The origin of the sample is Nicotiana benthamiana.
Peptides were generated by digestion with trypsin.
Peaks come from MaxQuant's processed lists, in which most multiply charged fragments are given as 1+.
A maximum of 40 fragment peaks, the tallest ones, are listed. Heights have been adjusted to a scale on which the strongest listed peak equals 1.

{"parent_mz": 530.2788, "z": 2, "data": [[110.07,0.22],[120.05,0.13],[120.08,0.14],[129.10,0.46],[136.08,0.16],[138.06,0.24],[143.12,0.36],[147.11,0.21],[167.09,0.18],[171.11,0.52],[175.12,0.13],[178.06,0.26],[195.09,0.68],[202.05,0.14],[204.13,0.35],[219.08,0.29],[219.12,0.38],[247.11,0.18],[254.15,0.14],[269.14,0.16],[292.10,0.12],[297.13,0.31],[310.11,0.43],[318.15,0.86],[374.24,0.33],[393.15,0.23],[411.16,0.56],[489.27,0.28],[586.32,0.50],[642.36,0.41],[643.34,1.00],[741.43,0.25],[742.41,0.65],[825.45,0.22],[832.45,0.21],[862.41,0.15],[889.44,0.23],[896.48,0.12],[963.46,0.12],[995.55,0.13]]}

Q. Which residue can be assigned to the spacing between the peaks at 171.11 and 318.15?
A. The gap amounts to 147.04; the matching residue is methionine (M) with oxidation at residue mass 147.04.

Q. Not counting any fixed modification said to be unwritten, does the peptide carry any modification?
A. Yes, the peptide bears oxidation on M3 and deamidation on N7.

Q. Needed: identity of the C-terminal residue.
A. Residue: lysine (K).

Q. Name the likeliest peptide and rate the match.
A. VAM(ox)VGPN(deam)GIGK [high]

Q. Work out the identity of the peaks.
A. 147.11 is y(1) +K | 204.13 is y(2) +G | 374.24 is y(4) +GI | 489.27 is y(5) +N(deam) | 586.32 is y(6) +P | 643.34 is y(7) +G | 742.41 is y(8) +V | 889.44 is y(9) +M(ox) | 171.11 is b(2) +VA | 318.15 is b(3) +M(ox) | 129.10 is y(1)-H2O | 825.45 is y(9)-CH4SO | 896.48 is y(10)-CH4SO | 254.15 is b(3)-CH4SO | 143.12 is a(2) | 219.08 is AM(ox) internal | 219.12 is M(ox)V-CO internal | 247.11 is M(ox)V internal

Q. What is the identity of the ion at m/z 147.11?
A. m/z 147.11: y(1), the last residue (K), charge 1+.